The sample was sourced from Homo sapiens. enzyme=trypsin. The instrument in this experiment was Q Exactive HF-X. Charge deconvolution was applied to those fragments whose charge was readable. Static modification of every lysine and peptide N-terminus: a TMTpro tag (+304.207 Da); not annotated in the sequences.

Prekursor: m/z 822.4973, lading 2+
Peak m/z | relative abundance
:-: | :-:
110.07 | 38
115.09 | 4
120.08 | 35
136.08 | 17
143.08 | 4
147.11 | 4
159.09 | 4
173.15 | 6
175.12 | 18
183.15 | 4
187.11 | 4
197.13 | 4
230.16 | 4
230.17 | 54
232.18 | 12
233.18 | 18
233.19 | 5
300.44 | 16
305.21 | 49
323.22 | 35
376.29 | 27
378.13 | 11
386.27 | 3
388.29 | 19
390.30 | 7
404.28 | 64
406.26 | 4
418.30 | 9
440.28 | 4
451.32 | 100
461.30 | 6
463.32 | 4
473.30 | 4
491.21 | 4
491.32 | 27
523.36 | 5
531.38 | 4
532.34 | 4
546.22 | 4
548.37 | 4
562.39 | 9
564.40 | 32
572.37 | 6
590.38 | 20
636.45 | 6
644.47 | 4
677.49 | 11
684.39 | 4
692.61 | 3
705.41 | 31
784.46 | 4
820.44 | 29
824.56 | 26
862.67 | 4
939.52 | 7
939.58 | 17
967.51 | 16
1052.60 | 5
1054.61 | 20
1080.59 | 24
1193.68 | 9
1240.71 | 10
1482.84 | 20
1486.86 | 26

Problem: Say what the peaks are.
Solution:
- 120.08: imm(F)
- 187.11: int. SV
- 305.21: tag ion
- 376.29: a1
- 378.13: int. N(deam)DF
- 404.28: b1
- 451.32: y1
- 463.32: a2
- 473.30: b2-H2O
- 491.21: int. N(deam)DFI
- 491.32: b2
- 562.39: a3
- 564.40: y2
- 572.37: b3-H2O
- 590.38: b3
- 677.49: y3
- 705.41: b4
- 820.44: b5
- 824.56: y4
- 939.52: a6
- 939.58: y5
- 967.51: b6
- 1052.60: a7
- 1054.61: y6
- 1080.59: b7
- 1193.68: b8
- 1240.71: y8

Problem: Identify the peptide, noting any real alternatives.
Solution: VSVN(deam)DFIIK
Confidence: 0.99
Close rivals: nothing close

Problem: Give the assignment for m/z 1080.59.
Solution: You are looking at b7 at m/z 1080.59, which corresponds to the first 7 residues (VSVNDFI), charge 1+.